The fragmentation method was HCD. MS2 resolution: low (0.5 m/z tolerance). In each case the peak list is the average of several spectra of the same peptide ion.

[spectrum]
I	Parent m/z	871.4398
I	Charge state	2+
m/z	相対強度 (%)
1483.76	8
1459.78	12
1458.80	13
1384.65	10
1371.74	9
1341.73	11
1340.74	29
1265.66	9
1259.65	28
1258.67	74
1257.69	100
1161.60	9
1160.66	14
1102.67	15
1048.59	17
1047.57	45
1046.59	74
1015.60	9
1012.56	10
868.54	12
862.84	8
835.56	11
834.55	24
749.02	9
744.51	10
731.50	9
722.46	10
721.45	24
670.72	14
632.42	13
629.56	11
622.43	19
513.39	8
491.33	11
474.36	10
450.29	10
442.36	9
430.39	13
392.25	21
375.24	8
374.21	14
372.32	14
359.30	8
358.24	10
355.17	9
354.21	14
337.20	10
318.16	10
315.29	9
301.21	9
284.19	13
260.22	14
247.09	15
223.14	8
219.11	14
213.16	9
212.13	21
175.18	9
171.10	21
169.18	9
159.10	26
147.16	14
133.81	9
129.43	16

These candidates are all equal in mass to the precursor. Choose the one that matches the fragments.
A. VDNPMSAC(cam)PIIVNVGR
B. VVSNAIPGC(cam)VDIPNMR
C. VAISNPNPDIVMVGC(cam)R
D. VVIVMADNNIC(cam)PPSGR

Option C, VAISNPNPDIVMVGC(cam)R.

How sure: firm
Assigned peaks:
1257.69 → y11
1258.67 → y11 isotope
1046.59 → y9
1047.57 → y9 isotope
721.45 → y6
834.55 → y7
392.25 → y3
171.10 → b2
622.43 → y5
1102.67 → b11-H2O
374.21 → y3-H2O
1160.66 → y10
284.19 → b3
1458.80 → y13
1459.78 → y13 isotope
629.56 → y11++
835.56 → y7 isotope
491.33 → y4
318.16 → y2-NH3
722.46 → y6 isotope
1371.74 → y12
175.18 → y1
1161.60 → y10 isotope